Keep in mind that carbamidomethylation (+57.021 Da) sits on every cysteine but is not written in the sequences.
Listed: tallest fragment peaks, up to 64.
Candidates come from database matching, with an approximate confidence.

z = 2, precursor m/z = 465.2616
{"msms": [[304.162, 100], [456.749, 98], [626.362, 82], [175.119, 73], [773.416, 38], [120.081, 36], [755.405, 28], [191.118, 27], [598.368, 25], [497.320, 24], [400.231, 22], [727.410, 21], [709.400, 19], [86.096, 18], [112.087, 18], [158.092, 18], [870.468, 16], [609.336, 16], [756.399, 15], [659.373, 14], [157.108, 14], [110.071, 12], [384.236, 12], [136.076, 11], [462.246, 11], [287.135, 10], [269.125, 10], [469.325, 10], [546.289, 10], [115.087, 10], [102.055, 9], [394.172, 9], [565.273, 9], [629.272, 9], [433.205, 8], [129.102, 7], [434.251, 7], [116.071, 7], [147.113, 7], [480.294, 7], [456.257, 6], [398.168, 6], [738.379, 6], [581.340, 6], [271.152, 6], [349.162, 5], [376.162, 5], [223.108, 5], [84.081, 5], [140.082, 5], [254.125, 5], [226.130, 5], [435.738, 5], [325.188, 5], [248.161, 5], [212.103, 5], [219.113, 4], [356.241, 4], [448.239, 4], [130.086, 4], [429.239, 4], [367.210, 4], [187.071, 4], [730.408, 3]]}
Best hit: RNLLEER (high, 99%)
Mods: none | Calculated mass: 928.5090 Da | Mass error: -0.4 ppm | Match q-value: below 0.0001 | Precursor neutral mass: 928.509 Da | Order not shown by the fragments: none
Assignments:
mz,ion
86.096,L/I immonium
102.055,E immonium
112.087,R-NH3 immonium
157.108,y1-H2O
158.092,y1-NH3
175.119,y1
254.125,b2-NH3
271.152,b2
287.135,y2-NH3
304.162,y2
356.241,a3
367.210,b3-NH3
384.236,b3
433.205,y3
456.257,prec-H2O(2+)
456.749,prec-NH3(2+)
469.325,a4
480.294,b4-NH3
497.320,b4
546.289,y4
598.368,a5
609.336,b5-NH3
626.362,b5
659.373,y5
727.410,a6
738.379,b6-NH3
755.405,b6
773.416,y6

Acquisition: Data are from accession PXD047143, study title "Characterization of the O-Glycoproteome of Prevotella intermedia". Sample species: Prevotella intermedia ATCC 25611 = DSM 20706. The sample: strain: ATCC 25611. Peptides were generated by digestion with trypsin. MS instrument: Orbitrap Fusion Lumos.